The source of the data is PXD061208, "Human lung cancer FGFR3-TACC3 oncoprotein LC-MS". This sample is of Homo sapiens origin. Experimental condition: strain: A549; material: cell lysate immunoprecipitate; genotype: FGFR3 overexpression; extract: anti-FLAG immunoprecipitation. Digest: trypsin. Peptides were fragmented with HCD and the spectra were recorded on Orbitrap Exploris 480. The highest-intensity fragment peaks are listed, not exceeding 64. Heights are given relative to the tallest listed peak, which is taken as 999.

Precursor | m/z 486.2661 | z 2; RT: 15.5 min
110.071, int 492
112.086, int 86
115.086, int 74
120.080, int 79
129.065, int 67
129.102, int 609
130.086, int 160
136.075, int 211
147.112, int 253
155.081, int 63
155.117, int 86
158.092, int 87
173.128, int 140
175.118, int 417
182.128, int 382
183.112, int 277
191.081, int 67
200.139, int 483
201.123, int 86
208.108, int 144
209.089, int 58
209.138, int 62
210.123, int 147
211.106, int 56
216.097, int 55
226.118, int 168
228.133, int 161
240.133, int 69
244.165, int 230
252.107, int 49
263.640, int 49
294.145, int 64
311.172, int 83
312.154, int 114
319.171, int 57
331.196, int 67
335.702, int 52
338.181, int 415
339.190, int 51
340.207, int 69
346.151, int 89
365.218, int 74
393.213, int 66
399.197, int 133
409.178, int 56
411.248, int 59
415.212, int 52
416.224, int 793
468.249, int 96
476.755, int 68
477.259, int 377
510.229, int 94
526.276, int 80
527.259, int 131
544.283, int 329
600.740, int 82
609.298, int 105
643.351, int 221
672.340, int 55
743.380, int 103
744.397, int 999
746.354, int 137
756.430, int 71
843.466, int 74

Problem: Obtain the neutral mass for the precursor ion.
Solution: Result 970.518 Da; calc: (m/z − 1.00728) × 2.

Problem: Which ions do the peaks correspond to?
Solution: 112.086 R-NH3 immonium; 155.081 int(PG); 158.092 y1-NH3; 173.128 int(VT-CO); 175.118 y1; 183.112 int(VT-H2O); 200.139 a2; 201.123 int(VT); 210.123 b2-H2O; 211.106 b2-NH3; 226.118 int(QP); 228.133 b2; 263.640 y5-H2O++; 311.172 b3-H2O; 312.154 b3-NH3; 319.171 y3; 399.197 y4-NH3; 416.224 y4; 477.259 p-H2O++; 526.276 y5-H2O; 527.259 y5-NH3; 544.283 y5; 643.351 y6; 744.397 y7; 843.466 y8

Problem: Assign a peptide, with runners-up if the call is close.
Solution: QVTVQPGSR (0.99)

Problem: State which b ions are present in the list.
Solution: b2.